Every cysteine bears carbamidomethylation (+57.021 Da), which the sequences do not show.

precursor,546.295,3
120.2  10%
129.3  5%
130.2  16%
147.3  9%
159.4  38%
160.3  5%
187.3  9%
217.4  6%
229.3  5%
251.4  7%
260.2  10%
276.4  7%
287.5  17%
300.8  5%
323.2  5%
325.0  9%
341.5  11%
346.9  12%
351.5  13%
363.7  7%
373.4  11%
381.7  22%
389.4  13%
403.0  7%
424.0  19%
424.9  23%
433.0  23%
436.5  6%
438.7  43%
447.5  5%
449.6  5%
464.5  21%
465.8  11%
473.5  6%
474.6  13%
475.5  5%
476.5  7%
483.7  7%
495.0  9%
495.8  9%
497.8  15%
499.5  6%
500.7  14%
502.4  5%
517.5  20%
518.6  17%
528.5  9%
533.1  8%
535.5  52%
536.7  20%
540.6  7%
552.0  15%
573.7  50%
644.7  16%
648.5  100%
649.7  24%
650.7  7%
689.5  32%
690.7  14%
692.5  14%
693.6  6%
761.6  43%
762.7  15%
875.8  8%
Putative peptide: NVHLAPGWLMQLEK with an M+1 precursor - 90%
PTMs: none | Calculated monoisotopic mass: 1634.8603 Da | Matched intensity: 51% | Cleavages seen: 10 of 13 | Residues whose order the peaks leave open: N1-H3, P6-G7
Fragment annotation:
y1-H2O: 129.3
y1-NH3: 130.2
y1: 147.3
imm(W): 159.4
y2: 276.4
y5++: 325.0
b3: 351.5
y3: 389.4
b8++: 438.7
b4: 464.5
y7++: 474.6
b9++: 495.0
y4-H2O: 499.5
y4: 517.5
b5: 535.5
b5 isotope: 536.7
y5: 648.5
y5 isotope: 649.7
b7: 689.5
y6: 761.6
y6 isotope: 762.7

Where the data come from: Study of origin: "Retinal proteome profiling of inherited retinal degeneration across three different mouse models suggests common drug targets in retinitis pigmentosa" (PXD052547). The sample comes from Mus musculus. Sample details: material: retina; genotype: RhoP23H/WT heterozygous; health: retinitis pigmentosa model (autosomal dominant). Digestion enzyme: trypsin. Mass spectrometer: Orbitrap Fusion Lumos. Fragmentation method: HCD. Fragments were measured at unit resolution, so match them within 0.5 m/z.